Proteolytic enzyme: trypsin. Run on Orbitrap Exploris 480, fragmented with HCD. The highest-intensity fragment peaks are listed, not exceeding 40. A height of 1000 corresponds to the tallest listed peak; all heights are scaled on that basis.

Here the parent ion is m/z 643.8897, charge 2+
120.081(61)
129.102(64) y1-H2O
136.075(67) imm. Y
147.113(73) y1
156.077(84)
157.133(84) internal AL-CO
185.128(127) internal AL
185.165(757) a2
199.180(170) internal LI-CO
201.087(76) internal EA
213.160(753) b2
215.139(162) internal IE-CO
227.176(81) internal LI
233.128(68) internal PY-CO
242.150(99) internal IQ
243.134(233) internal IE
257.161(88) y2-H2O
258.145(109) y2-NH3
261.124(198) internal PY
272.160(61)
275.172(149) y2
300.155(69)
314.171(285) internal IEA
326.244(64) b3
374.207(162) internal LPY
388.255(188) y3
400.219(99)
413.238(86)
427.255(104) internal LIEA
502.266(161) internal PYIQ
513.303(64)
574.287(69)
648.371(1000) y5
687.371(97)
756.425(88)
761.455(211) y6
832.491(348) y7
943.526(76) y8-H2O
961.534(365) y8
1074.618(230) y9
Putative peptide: VLIEALPYIQK
Posterior probability: 99%
Next best: none found
Molecular formula: C62H103N13O16 | Theoretical neutral mass: 1285.7646 Da | Backbone bonds with an ion: 8 of 10 | Measured neutral mass: 1285.765 Da | Stretches of unproven order: V1-L2, P7-Y8